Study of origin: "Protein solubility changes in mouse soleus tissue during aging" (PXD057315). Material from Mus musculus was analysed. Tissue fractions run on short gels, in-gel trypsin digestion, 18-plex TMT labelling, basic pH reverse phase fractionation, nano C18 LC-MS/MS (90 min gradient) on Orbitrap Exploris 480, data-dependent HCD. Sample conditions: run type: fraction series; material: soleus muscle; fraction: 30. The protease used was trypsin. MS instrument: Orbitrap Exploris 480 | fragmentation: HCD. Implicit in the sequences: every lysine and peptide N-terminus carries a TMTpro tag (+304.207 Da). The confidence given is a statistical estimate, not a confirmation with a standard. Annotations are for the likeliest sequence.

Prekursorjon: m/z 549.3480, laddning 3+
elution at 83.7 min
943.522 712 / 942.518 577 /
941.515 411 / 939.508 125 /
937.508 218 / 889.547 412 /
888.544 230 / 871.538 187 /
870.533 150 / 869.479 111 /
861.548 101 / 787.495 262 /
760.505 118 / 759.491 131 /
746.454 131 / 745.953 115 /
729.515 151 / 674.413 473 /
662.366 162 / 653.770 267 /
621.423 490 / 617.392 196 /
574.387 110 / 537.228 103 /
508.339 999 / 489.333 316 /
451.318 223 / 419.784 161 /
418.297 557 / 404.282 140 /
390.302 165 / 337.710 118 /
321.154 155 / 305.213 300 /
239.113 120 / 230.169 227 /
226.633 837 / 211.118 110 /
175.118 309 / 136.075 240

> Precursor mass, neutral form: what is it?
First m/z − 1.00728, then × 3: 1645.022 Da.

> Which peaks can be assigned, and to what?
whole tag at 305.213 | a1 at 390.302 | b1 at 418.297 | y1 at 451.318 | b2 at 489.333 | y2 at 508.339 | b3 at 617.392 | y3 at 621.423 | b4 at 674.413 | b5 at 787.495 | b6-H2O at 870.533 | b6 at 888.544

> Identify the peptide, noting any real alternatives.
LAQGLTHLGK, probability 90%

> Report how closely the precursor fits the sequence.
That is an error of +3.0 ppm, since the calculated m/z is 549.3464.

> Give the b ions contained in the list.
b1, b2, b3, b4, b5 and b6.

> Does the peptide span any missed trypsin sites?
None were missed.